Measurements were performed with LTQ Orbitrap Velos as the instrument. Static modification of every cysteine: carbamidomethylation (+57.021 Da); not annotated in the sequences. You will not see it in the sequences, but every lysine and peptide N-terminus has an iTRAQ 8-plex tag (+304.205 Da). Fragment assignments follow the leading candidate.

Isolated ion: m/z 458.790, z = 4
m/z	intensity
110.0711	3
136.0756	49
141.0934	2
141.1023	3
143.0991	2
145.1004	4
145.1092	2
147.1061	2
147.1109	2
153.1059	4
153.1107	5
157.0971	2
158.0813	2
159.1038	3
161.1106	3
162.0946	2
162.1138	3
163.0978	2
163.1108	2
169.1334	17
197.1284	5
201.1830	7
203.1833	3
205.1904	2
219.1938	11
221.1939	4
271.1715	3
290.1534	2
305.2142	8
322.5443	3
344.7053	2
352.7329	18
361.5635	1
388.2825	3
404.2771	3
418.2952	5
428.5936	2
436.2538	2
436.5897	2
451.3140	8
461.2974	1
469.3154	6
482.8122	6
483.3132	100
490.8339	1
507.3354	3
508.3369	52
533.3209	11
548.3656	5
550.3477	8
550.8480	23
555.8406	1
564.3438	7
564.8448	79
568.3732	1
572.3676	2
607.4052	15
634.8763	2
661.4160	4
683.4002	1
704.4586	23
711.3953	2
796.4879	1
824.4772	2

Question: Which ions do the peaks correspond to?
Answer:
y(1)	451.3140
y(2)	508.3369
y(3)	607.4052
y(4)	704.4586
y(4)^2+	352.7329
b(1)	418.2952
b(2)	533.3209
b(3)^2+	483.3132
b(4)^2+	564.8448
b(4)-H2O^2+	555.8406
int VG	157.0971
int PV-CO	169.1334
int PV	197.1284
int DKY	711.3953
immonium Y	136.0756
whole tag	305.2142

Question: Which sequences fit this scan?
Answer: IDKYPVGK - very high, 99%

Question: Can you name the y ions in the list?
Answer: y1, y2, y3 and y4.

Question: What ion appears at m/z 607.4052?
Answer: m/z 607.4052 represents y(3), namely the last 3 residues (VGK), charge 1+.

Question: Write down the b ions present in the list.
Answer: b1, b2, b3 and b4.